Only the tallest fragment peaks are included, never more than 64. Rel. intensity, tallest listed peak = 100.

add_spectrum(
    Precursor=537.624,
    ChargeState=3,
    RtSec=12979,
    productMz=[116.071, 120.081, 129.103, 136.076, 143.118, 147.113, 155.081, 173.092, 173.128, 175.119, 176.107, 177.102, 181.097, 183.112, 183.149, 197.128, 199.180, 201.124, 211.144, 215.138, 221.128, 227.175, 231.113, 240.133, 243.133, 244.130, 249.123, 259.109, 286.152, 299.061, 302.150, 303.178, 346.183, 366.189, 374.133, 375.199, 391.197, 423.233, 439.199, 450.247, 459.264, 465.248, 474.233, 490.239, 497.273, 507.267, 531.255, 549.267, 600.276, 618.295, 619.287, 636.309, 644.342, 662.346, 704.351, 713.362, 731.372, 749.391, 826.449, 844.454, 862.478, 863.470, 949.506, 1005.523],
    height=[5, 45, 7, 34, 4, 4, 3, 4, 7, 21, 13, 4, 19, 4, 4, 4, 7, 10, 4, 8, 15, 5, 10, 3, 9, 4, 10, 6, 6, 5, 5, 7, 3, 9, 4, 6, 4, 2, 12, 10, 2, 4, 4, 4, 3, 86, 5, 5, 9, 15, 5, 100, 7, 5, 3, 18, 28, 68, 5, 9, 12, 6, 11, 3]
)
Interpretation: FTAATGLSLLEGFQR
Confidence in the match: 99%
Modifications: none; Molecular formula: C73H115N19O22; Matched intensity: 75%; Cleavages seen: 11 of 14; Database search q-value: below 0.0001; Observed mass: 1609.850 Da; Residues whose order the peaks leave open: F1-T2, T5-G6
Assignments: 636.31 is y5, 507.27 is y4, 749.39 is b8, 120.08 is imm(F), 731.37 is b8-H2O, 175.12 is y1, 221.13 is a2, 618.30 is y5-H2O, 862.48 is b9, 949.51 is y8, 201.12 is int(LS), 249.12 is b2, 231.11 is b2-H2O, 450.25 is y3, 366.19 is y6-H2O^2+, 243.13 is int(LE), 844.45 is b9-H2O, 215.14 is int(LE-CO), 303.18 is y2, 199.18 is int(LL-CO), 644.34 is b7-H2O, 173.13 is int(LS-CO), 375.20 is y6^2+, 286.15 is y2-NH3, 531.26 is b6-H2O, 302.15 is b3-H2O, 619.29 is y5-NH3, 549.27 is b6, 227.18 is int(LL), 662.35 is b7, 474.23 is b5-H2O, 391.20 is b4, 173.09 is int(TA), 183.11 is int(LS-H2O), 244.13 is int(TAA), 490.24 is y4-NH3, 155.08 is int(TA-H2O), 423.23 is y7-NH3^2+

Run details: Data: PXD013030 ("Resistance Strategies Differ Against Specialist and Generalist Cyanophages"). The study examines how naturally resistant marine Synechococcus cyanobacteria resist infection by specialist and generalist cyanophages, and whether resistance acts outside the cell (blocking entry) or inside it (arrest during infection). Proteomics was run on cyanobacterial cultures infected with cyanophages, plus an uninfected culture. Sample conditions: organism: Synechococcus; treatment: cyanophage infection. Protein cleavage by trypsin. MS instrument: Q Exactive | fragmentation: HCD.